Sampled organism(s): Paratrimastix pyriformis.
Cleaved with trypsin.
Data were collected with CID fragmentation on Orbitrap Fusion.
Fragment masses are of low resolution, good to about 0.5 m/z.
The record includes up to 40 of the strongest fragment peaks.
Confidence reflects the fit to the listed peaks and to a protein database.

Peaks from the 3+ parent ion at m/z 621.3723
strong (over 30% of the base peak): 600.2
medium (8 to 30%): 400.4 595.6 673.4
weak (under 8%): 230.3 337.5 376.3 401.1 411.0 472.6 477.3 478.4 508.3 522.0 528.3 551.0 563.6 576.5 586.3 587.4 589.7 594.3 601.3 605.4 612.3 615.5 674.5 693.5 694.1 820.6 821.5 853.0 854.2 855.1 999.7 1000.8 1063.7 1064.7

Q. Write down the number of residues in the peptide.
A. Residues: 11.

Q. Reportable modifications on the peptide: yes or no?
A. The answer is yes: a TMT 6/10/11-plex tag on the N-terminus, a TMT 6/10/11-plex tag on K1, oxidation on M7 and a TMT 6/10/11-plex tag on K11.

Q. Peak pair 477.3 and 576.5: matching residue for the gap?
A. Measured gap 99.2 versus residue mass 99.1: a match to valine (V).

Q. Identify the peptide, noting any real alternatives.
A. [TMT6plex]-K[TMT6plex]PDGSVM[Oxidation]PVTK[TMT6plex]
Match probability: 0.99

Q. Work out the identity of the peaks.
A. 477.3 -> y2, 576.5 -> y3, 673.4 -> y4, 820.6 -> y5, 1063.7 -> y8, 587.4 -> b1, 400.4 -> b3++, 472.6 -> b5++, 522.0 -> b6++, 595.6 -> b7++, 693.5 -> b9++, 615.5 -> prec-H2O+++, 478.4 -> y2 isotope, 674.5 -> y4 isotope

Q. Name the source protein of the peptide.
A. ALA-interacting subunit 1 (PAPYR_4761, A0ABQ8UKA3), residues 170 to 180.

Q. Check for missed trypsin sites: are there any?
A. No.